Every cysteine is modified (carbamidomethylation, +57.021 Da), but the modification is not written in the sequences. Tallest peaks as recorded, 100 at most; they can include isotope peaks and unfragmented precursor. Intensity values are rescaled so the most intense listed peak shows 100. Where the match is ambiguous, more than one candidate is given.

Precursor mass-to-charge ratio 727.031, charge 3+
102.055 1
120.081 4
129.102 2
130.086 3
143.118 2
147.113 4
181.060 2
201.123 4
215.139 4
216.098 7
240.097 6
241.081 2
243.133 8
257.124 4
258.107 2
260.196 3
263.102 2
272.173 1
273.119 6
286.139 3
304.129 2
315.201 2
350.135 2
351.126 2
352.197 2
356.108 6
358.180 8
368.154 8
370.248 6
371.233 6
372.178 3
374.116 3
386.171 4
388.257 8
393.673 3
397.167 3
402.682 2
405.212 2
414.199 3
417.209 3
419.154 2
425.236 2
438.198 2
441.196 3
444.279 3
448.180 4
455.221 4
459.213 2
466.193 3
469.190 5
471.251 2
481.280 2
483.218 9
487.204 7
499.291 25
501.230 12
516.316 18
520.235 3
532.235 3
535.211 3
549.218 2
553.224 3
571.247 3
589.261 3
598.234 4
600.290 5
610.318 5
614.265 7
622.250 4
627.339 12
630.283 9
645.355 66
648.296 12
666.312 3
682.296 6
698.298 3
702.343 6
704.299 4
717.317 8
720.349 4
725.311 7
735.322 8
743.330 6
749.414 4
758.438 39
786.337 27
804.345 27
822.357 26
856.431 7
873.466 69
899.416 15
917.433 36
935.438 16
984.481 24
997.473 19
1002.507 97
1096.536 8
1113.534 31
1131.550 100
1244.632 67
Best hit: SQGLDFSSILEEDIEQQLK [0.99]
Molecular formula: C94H151N23O36 | Explained intensity: 74% | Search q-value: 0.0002
What each peak is: 1131.550 = y9, 1002.507 = y8, 873.466 = y7, 1244.632 = y10, 645.355 = y5, 758.438 = y6, 917.433 = b9-H2O, 1113.534 = y9-H2O, 804.345 = b8-H2O, 822.357 = b8, 499.291 = y4-NH3, 516.316 = y4, 935.438 = b9, 648.296 = b6, 627.339 = y5-H2O, 501.230 = b5, 630.283 = b6-H2O, 483.218 = b5-H2O, 243.133 = internal LE, 717.317 = b7-H2O, 388.257 = y3, 735.322 = b7, 216.098 = b2, 856.431 = y7-NH3, 487.204 = internal LEED, 356.108 = internal EED-H2O, 240.097 = internal EQ-H2O, 273.119 = b3, 147.113 = y1, 257.124 = internal QQ, 215.139 = internal LE-CO, 201.123 = internal SI, 120.081 = immonium F, 286.139 = internal GLD, 374.116 = internal EED, 260.196 = y2, 372.178 = internal LEE, 414.199 = internal QGLD, 130.086 = y1-NH3, 258.107 = internal EQ, 350.135 = internal DFS, 129.102 = y1-H2O, 263.102 = internal DF, 102.055 = immonium E

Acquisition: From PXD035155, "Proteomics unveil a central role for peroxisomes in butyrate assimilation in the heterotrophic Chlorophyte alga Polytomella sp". organism=Polytomella sp. SAG 198.80. Total cell proteins stacked in 12% SDS-PAGE, in-gel trypsin digestion; nanoLC-MS/MS on Ultimate 3000 RSLCnano with C18 column (80 min gradient) and Q Exactive HF; label-free MS1 quantification. Recorded for this sample: strain: SAG 198.80; material: cells; medium: HAP medium with acetate (1 gC/L); time: exponential growth phase. The enzyme used for digestion was trypsin. Acquisition was done on Q Exactive HF.